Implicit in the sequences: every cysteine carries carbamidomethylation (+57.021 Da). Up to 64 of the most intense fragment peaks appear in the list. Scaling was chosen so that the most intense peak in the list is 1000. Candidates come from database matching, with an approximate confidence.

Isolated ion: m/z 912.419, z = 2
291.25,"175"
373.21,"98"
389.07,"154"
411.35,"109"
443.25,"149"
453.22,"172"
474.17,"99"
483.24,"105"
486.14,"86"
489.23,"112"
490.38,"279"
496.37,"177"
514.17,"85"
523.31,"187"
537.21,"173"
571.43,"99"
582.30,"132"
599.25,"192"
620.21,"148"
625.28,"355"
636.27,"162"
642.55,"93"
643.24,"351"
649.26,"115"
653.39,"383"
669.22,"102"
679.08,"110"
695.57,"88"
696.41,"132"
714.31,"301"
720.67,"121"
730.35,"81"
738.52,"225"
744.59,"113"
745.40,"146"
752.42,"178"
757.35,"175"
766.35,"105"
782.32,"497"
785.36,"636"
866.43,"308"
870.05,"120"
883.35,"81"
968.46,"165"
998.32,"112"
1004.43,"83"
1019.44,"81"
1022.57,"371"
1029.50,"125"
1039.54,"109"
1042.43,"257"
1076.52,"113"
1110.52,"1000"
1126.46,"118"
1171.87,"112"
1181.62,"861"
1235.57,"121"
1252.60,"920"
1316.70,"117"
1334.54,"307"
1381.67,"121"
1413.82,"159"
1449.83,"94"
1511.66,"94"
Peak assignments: y4 490.38, y5 653.39, y6 782.32, y8 1039.54, y9 1110.52, y10 1181.62, y11 1252.60, y12 1381.67, b4 443.25, b6 643.24, b7 714.31, b8 785.36, b10 1042.43, b12 1334.54, y5-NH3 636.27, y11-NH3 1235.57, b6-H2O 625.28, b7-H2O 696.41, a8 757.35
Proposed peptide: AEELEAAAQEEYDVEK [99%]
Theoretical neutral mass: 1822.8109 Da; Bonds covered: 8 of 15; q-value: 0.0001; Order not fixed by the main ion series: A1-L4, Q9-E10, D13-K16

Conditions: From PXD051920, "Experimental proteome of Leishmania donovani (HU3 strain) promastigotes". Source species: Leishmania donovani. The sample: strain: HU3; material: promastigote cells; time: mid-logarithmic growth phase; medium: RPMI with 10% fetal bovine serum and hemin. The sample was digested using trypsin. Mass spectrometer: LTQ Orbitrap Velos. Expect fragment mass errors of up to 0.5 m/z.